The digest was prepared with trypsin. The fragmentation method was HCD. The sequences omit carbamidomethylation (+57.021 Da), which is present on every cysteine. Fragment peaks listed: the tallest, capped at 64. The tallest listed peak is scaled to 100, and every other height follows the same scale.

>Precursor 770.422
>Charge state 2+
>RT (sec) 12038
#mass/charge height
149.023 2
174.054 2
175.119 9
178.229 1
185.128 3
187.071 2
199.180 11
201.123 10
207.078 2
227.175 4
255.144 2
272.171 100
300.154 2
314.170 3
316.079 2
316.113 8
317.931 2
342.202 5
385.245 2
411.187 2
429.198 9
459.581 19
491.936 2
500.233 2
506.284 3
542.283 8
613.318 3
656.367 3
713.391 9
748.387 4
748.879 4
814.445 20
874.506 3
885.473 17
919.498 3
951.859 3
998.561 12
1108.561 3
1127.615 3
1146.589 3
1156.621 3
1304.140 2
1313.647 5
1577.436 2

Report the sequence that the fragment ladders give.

The neutral mass calculated from the precursor m/z 770.422 and charge 2+ is 1538.829 Da.

y ions, from the C-terminus, starting at water plus a proton (19.018):
y1 175.119: +156.101 = R
y2 272.171: +97.052 = P
y ion 656.367: +384.196 = a stretch that the mass alone does not identify
y ion 713.391: +57.024 = G
y ion 814.445: +101.054 = T
y ion 885.473: +71.028 = A
y ion 998.561: +113.088 = L/I
y ion 1127.615: +129.054 = a gap consistent with E
Step from the final y ion to the whole peptide (MH+): 412.22 = a stretch that the mass alone does not identify

b ladder, starting at 1.007 for a proton, read from the N-terminus:
b2 227.175: +226.168 = a gap consistent with L/I + L/I
b3 342.202: +115.027 = D
b5 542.283: +200.081 = a gap that may be A + E (this step gives no order)

From b 342.202, y 1127.615 and the neutral mass: 71.03 = A

Partial sequence: [226.168]DA[129.054]LATG[384.196]PR. L is written for L/I.

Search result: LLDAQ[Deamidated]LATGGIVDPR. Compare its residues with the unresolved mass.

226.168 = LL (calculated 226.168)
129.054 = Q[Deamidated] (calculated 129.043)
384.196 = GIVD (calculated 384.201)
Whole peptide: calculated 1538.830 Da, measured 1538.829.

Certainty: very high
Fragment annotation: 175.119 (y1); 272.171 (y2); 656.367 (y6); 713.391 (y7); 814.445 (y8); 885.473 (y9); 998.561 (y10); 1127.615 (y11); 1313.647 (y13); 227.175 (b2); 342.202 (b3); 542.283 (b5); 255.144 (y2-NH3); 199.180 (a2); 185.128 (LA internal); 187.071 (DA internal); 300.154 (LDA internal); 314.170 (AQ[Deamidated]L internal); 316.113 (DAQ[Deamidated] internal); 429.198 (LDAQ[Deamidated] internal)